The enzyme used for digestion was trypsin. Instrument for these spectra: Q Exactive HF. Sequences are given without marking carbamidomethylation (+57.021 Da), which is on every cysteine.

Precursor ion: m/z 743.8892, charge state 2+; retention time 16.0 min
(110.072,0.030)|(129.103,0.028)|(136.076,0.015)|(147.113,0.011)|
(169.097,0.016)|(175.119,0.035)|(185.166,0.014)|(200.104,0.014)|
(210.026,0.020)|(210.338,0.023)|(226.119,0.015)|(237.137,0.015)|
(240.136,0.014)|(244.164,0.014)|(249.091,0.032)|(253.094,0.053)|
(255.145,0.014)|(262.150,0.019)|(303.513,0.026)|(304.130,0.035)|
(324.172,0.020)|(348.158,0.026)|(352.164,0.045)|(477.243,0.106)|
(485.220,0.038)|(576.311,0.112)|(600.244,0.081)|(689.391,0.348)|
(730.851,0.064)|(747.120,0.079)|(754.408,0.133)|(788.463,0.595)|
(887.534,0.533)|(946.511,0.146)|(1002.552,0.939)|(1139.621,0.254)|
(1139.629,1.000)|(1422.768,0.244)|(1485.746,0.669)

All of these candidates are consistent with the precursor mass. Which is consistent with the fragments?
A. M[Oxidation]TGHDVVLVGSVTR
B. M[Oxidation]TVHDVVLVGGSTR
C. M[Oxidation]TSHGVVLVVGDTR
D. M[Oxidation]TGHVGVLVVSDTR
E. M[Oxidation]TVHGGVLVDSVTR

B fits best. Count the b and y ions that match: 2 for A, 12 for B, 2 for C, 2 for D and 6 for E.

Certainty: high
Annotation:
* 110.072 = imm(H)
* 175.119 = y1
* 237.137 = internal VH
* 249.091 = b2
* 253.094 = internal HD
* 348.158 = b3
* 352.164 = internal VHD
* 477.243 = y5
* 485.220 = b4
* 576.311 = y6
* 600.244 = b5
* 689.391 = y7
* 788.463 = y8
* 887.534 = y9
* 1002.552 = y10
* 1139.621 = y11